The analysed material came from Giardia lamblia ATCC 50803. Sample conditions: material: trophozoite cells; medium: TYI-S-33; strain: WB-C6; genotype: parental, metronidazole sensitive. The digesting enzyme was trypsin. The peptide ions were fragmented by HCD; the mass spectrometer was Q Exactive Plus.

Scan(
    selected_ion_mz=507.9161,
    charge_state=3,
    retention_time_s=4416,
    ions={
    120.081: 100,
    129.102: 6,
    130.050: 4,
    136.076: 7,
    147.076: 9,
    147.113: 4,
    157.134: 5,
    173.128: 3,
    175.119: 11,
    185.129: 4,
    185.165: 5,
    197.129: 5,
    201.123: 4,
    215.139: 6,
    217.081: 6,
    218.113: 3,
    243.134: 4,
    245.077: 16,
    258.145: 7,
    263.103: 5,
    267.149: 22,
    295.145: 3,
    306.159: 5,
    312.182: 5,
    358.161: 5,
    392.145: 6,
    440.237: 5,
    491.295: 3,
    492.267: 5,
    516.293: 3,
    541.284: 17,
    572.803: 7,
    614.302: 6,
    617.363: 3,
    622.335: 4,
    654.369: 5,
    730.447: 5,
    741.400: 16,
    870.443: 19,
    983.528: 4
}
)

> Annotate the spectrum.
175.12 y1, 312.18 y2, 440.24 y3, 541.28 y4, 654.37 y5, 741.40 y6, 870.44 y7, 983.53 y8, 492.27 y8 2+, 614.30 y10 2+, 295.15 b2, 267.15 a2, 173.13 internal SI-CO, 197.13 internal IT-H2O, 201.12 internal SI, 215.14 internal IT, 217.08 internal ES, 243.13 internal EI, 245.08 internal DE, 263.10 internal FD, 358.16 internal DEI, 392.15 internal FDE, 120.08 immonium F

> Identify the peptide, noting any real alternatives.
FFDEIESITQHR, 0.99

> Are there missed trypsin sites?
Missed cleavages: none.

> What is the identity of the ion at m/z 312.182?
mz=312.182; ion=y2; description=the last 2 residues (HR), charge 1+